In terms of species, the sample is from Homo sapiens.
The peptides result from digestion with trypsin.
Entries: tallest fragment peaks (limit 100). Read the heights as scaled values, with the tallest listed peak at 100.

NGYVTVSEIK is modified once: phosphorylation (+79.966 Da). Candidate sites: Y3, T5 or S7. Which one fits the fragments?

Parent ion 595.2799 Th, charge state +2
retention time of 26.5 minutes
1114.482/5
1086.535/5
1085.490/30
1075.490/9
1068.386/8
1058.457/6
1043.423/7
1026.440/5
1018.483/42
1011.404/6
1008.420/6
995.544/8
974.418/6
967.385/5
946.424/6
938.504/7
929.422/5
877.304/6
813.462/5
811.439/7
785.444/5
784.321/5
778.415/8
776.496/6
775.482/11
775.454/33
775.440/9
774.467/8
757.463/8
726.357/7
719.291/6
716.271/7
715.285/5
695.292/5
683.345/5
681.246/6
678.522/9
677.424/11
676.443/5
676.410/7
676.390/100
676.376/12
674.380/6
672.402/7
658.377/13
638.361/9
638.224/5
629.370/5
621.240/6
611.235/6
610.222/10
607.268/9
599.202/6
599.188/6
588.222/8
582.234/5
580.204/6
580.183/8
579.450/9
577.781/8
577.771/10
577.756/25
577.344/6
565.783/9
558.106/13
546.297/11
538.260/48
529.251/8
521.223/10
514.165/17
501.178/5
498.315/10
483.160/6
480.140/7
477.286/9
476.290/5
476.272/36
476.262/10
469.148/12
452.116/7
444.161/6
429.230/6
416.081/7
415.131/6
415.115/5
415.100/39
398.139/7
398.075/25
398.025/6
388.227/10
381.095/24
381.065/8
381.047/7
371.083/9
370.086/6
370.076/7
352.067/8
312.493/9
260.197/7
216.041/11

It is on Y3, making the peptide NGY[Phospho]VTVSEIK. b3+ at 415.100, y6+ at 676.390 and y7+ at 775.454: consistent with Y3, not with T5. A fit to b3+ at 415.100, y4+ at 476.272 and y6+ at 676.390 is obtained with Y3 and not with S7.

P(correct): 99%
Explained peaks:
y2+ +IK	260.197
y4+ +SE	476.272
y6+ +TV	676.390
y7+ +V	775.454
y7++	388.227
y8+ +Y[Phospho]	1018.483
y9+ +G	1075.490
y9++	538.260
b3+ +NGY[Phospho]	415.100
b4+ +V	514.165
y6-H2O+	658.377
y9-H2O++	529.251
b3-NH3+	398.075
parent-H3PO4++	546.297
internal VSEI	429.230
Y(ph) immonium	216.041